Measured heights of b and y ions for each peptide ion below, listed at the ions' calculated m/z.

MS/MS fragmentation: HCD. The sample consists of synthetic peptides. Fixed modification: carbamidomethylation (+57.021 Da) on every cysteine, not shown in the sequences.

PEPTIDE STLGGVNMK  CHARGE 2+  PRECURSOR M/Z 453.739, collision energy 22
147.1128 2 y1
189.0870 40 b2
278.1533 1 y2
302.1711 3 b3
359.1925 3 b4
359.6995 36 y7^2
392.1962 4 y3
410.2233 5 y8^2
491.2646 2 y4
548.2861 17 y5
605.3076 100 y6
718.3916 95 y7
760.3658 1 b8
819.4393 1 y8

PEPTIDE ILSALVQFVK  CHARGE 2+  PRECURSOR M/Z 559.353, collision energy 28
147.1128 14 y1
227.1754 52 b2
367.2340 13 y6^2
521.3082 6 y4
620.3766 15 y5
733.4607 15 y6
804.4978 8 y7
891.5298 100 y8
1004.6139 10 y9

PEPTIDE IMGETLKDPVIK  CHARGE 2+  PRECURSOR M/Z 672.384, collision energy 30
147.1128 27 y1
245.1318 18 b2
260.1969 33 y2
302.1533 8 b3
359.2653 1 y3
431.1959 5 b4
456.3181 100 y4
493.2548 5 b9^2
521.8108 2 y9^2
532.2435 7 b5
542.7890 3 b10^2
550.3215 36 y10^2
571.3450 14 y5
615.8417 48 y11^2
645.3276 8 b6
699.4399 14 y6
773.4226 4 b7
812.5240 14 y7
888.4495 60 b8
913.5717 22 y8
985.5023 8 b9
1042.6143 4 y9
1084.5707 28 b10
1099.6357 52 y10
1197.6548 9 b11
1230.6763 7 y11

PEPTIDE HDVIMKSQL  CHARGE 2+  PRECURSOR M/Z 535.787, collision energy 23
132.1019 16 y1
253.0931 100 b2
347.1925 17 y3
352.1616 46 b3
465.2456 27 b4
470.2395 57 b8^2
475.2875 12 y4
596.2861 41 b5
606.3279 28 y5
719.4120 55 y6
724.3810 21 b6
818.4804 80 y7
933.5074 59 y8

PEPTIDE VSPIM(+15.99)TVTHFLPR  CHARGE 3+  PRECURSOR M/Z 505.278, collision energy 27
175.1190 1 y1
187.1077 24 b2
272.1717 6 y2
335.1952 2 y5^2
385.2558 5 y3
385.7190 1 y6^2
485.7771 6 y8^2
532.3242 8 y4
559.2948 36 y9^2
615.8368 20 y10^2
664.3632 100 y11^2
669.3831 5 y5
707.8792 23 y12^2
770.4308 9 y6
869.4992 2 y7
970.5469 6 y8
1117.5823 4 y9

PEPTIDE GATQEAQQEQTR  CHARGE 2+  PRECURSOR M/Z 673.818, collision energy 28
230.1135 75 b3
276.1666 38 y2
404.2252 29 y3
533.2678 27 y4
558.2518 31 b6
559.2653 48 y9^2
609.7891 57 y10^2
661.3264 54 y5
789.3849 90 y6
860.4221 100 y7
989.4647 100 y8

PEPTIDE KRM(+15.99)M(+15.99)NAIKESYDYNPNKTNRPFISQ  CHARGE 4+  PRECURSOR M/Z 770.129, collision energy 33
147.0764 100 y1
234.1084 85 y2
285.2033 4 b2
347.1925 3 y3
382.6807 25 b6^2
439.2228 16 b7^2
494.2609 3 y4
500.5709 6 b12^3
503.2702 20 b8^2
545.8038 8 y9^2
554.9254 6 b13^3
567.7916 17 b9^2
591.3137 12 y5
592.9396 3 b14^3
602.8253 5 y10^2
611.3076 6 b10^2
651.3517 52 y11^2
692.8392 8 b11^2
708.3731 27 y12^2
734.3589 13 y18^3
747.4148 8 y6
750.3527 45 b12^2
789.9048 18 y13^2
831.8843 13 b13^2
861.4577 23 y7
877.4382 19 b7
888.9058 30 b14^2
928.9500 8 y15^2
962.5054 52 y8
972.4659 16 y16^2
1005.5332 19 b8
1036.9872 23 y17^2
1090.6003 17 y9
1101.0347 19 y18^2
1204.6433 6 y10
1301.6960 10 y11

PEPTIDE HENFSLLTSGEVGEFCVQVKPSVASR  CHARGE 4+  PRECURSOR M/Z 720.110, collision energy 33
175.1190 13 y1
262.1510 3 y2
267.1088 12 b2
333.1881 8 y3
364.6718 2 b6^2
372.7218 2 y7^2
381.1517 7 b3
421.2138 6 b7^2
432.2565 3 y4
471.7376 13 b8^2
486.2853 2 y9^2
519.2885 5 y5
528.2201 12 b4
535.8195 7 y10^2
615.2521 19 b5
615.8348 16 y11^2
616.3413 100 y6
686.3306 1 b13^2
689.3690 25 y12^2
728.3362 57 b6
744.4363 46 y7
753.8903 10 y13^2
782.4011 76 y14^2
831.9352 27 y15^2
841.4203 34 b7
843.5047 25 y8
896.4565 7 y16^2
924.9673 16 y17^2
942.4680 9 b8
968.4833 10 y18^2
971.5632 38 y9
1019.0071 7 y19^2
1029.5000 2 b9
1070.6317 14 y10
1086.5215 4 b10
1215.5641 14 b11
1230.6624 12 y11
1370.6842 2 y25^2
1377.7307 5 y12
1563.7948 3 y14